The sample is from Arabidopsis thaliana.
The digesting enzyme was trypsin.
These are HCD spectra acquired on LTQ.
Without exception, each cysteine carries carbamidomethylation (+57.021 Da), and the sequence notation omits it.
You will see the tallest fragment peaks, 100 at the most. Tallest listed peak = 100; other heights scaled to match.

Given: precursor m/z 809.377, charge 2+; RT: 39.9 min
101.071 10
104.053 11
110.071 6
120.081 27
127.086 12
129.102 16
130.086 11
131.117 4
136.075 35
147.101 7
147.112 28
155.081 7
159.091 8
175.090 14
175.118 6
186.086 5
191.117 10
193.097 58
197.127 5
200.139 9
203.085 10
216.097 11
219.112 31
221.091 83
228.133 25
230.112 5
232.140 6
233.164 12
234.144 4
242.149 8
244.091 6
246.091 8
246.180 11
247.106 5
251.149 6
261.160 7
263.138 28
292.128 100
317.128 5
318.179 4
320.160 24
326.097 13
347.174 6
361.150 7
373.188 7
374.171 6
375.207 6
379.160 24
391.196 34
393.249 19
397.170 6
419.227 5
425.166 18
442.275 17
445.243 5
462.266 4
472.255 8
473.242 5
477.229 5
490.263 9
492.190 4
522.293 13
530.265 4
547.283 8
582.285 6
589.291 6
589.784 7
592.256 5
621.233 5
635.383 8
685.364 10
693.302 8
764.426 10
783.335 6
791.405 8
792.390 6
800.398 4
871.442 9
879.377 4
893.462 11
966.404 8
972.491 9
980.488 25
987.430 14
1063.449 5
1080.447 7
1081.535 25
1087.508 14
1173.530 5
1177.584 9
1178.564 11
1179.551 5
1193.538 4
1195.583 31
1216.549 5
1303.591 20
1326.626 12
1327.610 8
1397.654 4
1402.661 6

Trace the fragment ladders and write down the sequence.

Charge 2+ and m/z 809.377 put the neutral mass of the precursor at 1616.739 Da.

y ladder as read from the C-terminus, with water plus a proton (19.018) as the base:
y1 147.112: +128.094 = K
y2 246.180: +99.068 = V
y3 393.249: +147.069 = F
y4 522.293: +129.044 = E
y5 635.383: +113.090 = L/I
y6 764.426: +129.043 = E
y7 893.462: +129.036 = E
y8 980.488: +87.026 = S
y9 1081.535: +101.047 = T
y10 1195.583: +114.048 = N
y11 1326.626: +131.043 = M
y12 1397.654: +71.028 = A
The gap from the last y ion to the whole peptide (MH+) is 220.09, which corresponds to a gap (could be G + Y, in either order)

b series, N-terminal end first, starting from the mass of a proton (1.007):
b2 221.091: +220.084 = a gap (could be G + Y, in either order)
b3 292.128: +71.037 = A

Partial sequence: [220.084 Da]AMNTSEELEFVK. Each L may be isoleucine.

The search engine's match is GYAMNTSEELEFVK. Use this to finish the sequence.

GY accounts for the 220.084 gap (calc. 220.085).
Whole peptide: calculated 1616.739 Da, measured 1616.739.

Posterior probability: 0.99
Peak annotations: 292.13: b3, 221.09: b2, 193.10: a2, 136.08: imm Y, 1195.58: y10, 147.11: y1, 120.08: imm F, 1081.54: y9, 980.49: y8, 393.25: y3, 129.10: y1-H2O, 522.29: y4, 1326.63: y11, 216.10: internal-NT, 130.09: y1-NH3, 104.05: imm M, 1178.56: y10-NH3, 893.46: y7, 246.18: y2, 764.43: y6, 203.09: b2-H2O, 1177.58: y10-H2O, 246.09: internal-MN, 635.38: y5, 589.78: y10-NH3 2+, 589.29: y10-H2O 2+, 621.23: b6-NH3, 317.13: internal-AMN, 1397.65: y12